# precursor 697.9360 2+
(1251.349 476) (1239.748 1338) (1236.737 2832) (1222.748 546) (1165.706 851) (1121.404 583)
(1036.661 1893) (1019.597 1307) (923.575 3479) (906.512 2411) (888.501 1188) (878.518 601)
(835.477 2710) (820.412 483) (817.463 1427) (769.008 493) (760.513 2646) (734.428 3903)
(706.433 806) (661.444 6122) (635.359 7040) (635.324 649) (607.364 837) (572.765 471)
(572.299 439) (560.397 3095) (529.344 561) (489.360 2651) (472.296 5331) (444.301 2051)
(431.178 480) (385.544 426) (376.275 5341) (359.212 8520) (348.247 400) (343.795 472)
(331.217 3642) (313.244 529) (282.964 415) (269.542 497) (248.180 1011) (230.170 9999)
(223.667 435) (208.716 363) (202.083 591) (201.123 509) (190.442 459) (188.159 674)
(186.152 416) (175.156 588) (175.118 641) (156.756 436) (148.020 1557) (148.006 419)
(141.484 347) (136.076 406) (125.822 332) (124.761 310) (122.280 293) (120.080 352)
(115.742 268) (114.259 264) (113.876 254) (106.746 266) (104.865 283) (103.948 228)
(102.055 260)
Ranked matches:
- [+229.1629]-EYLVTALK[+229.1629] [fair]
- [+229.1629]-ELYVTLAK[+229.1629] [speculative]
Observed mass: 1393.857 Da
Peaks accounted for, assuming the first: imm E 102.055; imm Y 136.076; internal VT 201.123; whole tag 230.170; a1 331.217; b1 359.212; y1 376.275; y2 489.360; y3 560.397; a3 607.364; b3 635.359; y4 661.444; a4 706.433; b4 734.428; y5 760.513; b5-H2O 817.463; b5 835.477; a6 878.518; b6-H2O 888.501; b6 906.512; b7 1019.597; y7 1036.661

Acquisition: Species: Mus musculus. Experimental condition: strain: C57BL/6J; genotype: wild type. Enzymatic digestion was performed using trypsin. Acquisition was done on Orbitrap Fusion Lumos.